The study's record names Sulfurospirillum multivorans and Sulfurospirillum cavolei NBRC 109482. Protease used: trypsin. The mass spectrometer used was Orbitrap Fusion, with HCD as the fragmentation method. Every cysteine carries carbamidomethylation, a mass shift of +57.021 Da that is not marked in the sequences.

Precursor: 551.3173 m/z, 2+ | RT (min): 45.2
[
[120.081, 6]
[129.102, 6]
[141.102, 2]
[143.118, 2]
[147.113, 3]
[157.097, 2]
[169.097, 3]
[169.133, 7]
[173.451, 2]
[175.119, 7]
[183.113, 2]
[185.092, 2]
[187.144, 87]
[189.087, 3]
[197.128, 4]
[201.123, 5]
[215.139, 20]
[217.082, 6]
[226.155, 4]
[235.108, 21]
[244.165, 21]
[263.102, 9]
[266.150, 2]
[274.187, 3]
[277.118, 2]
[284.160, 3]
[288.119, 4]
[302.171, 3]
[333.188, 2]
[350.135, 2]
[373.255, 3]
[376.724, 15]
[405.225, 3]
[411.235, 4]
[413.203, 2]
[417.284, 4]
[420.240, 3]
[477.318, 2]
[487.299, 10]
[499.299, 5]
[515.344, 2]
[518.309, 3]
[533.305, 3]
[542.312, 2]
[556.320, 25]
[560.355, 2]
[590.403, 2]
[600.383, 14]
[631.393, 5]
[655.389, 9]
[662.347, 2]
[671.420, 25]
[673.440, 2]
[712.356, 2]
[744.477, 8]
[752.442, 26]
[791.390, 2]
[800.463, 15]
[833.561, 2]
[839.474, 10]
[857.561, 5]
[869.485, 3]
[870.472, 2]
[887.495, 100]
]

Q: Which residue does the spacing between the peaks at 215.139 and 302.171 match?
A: Gap 87.032: serine (S), residue mass 87.032.

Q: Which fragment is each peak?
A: y1 at 175.119 | y2 at 274.187 | y3 at 373.255 | y4 at 487.299 | y5 at 600.383 | y6 at 671.420 | y7 at 800.463 | y8 at 887.495 | b2 at 215.139 | b3 at 302.171 | y8-H2O at 869.485 | y8-NH3 at 870.472 | b2-H2O at 197.128 | b3-H2O at 284.160 | b4-H2O at 413.203 | b7-NH3 at 712.356 | a2 at 187.144 | precursor-H2O²⁺ at 542.312 | internal LS-H2O at 183.113 | internal SE-CO at 189.087 | internal LS at 201.123 | internal SE at 217.082 | internal SEA at 288.119

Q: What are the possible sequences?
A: TLSEALNVVR (0.99)
Probably co-isolated: DFSPVGPNIR/2 at m/z 551.29, with b2 at 263.102 | b3 at 350.135 | y4 at 499.299 | y5 at 556.320 | y6 at 655.389 | y7 at 752.442 | y8 at 839.474